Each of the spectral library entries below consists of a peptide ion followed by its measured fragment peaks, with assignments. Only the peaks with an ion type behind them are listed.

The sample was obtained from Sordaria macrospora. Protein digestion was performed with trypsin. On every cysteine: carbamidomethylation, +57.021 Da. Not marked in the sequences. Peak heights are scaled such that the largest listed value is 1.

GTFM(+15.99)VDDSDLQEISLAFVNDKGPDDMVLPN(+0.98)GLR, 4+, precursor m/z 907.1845
```
258.111 / 0.036 = internal QE
272.161 / 0.029 = internal SLA
288.134 / 0.041 = b3-H2O
306.146 / 0.019 = b3
345.225 / 0.378 = y3
358.171 / 0.016 = internal NDK
371.193 / 0.018 = internal LQE
433.121 / 0.024 = internal DDSD
443.230 / 0.018 = y4-NH3
453.180 / 0.043 = b4
460.250 / 0.227 = y4
476.212 / 0.019 = internal FVND
488.247 / 0.040 = b5-CH4SO
524.253 / 0.020 = a5
534.237 / 0.016 = b5-H2O
552.249 / 0.101 = b5
557.305 / 1.000 = y5
667.275 / 0.021 = b6
670.389 / 0.151 = y6
706.871 / 0.023 = y13^2
769.461 / 0.175 = y7
782.296 / 0.023 = b7
869.324 / 0.023 = b8
900.497 / 0.101 = y8
944.455 / 0.146 = y17^2
966.348 / 0.037 = b9-H2O
979.993 / 0.056 = y18^2
984.358 / 0.100 = b9
1015.522 / 0.046 = y9
1036.514 / 0.027 = y19^2
1079.441 / 0.059 = b10-H2O
1097.434 / 0.047 = b10
1225.488 / 0.095 = b11
1227.583 / 0.086 = y11
1284.625 / 0.199 = y12
1354.539 / 0.114 = b12
1536.624 / 0.037 = b14-H2O
1641.789 / 0.111 = y15
1740.848 / 0.087 = y16
1958.978 / 0.323 = y18
2159.051 / 0.201 = y20
```
Chance of being right: 98%

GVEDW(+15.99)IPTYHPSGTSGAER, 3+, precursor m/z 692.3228
```
157.097 / 0.126 = b2
175.119 / 0.068 = y1
227.066 / 0.042 = internal ED-H2O
235.118 / 0.016 = internal HP
245.076 / 0.049 = internal ED
273.132 / 0.030 = internal YH-CO
286.139 / 0.017 = b3
301.127 / 0.033 = internal YH
318.109 / 0.059 = internal DW(+15.99)
344.158 / 0.029 = internal PTY-H2O
362.167 / 0.034 = internal PTY
401.163 / 0.032 = b4
402.175 / 0.010 = internal TYH
431.204 / 0.064 = y9^2
490.728 / 0.046 = y10-H2O^2
519.244 / 0.011 = y5
581.261 / 0.018 = y11^2
585.232 / 0.014 = b5-H2O
603.240 / 0.016 = b5
631.786 / 0.026 = y12^2
671.313 / 0.055 = y13-H2O^2
677.316 / 0.030 = y7
680.319 / 0.669 = y13^2
698.326 / 0.018 = b6-H2O
716.321 / 0.018 = b6
736.862 / 0.079 = y14^2
764.357 / 0.068 = y8
813.392 / 0.019 = b7
828.881 / 0.044 = y15-H2O^2
843.392 / 0.027 = y9-H2O
844.371 / 0.017 = y9-NH3
861.404 / 1.000 = y9
895.399 / 0.026 = y16^2
959.922 / 0.021 = y17^2
1161.506 / 0.036 = y11
1359.631 / 0.280 = y13
```
Chance of being right: 90%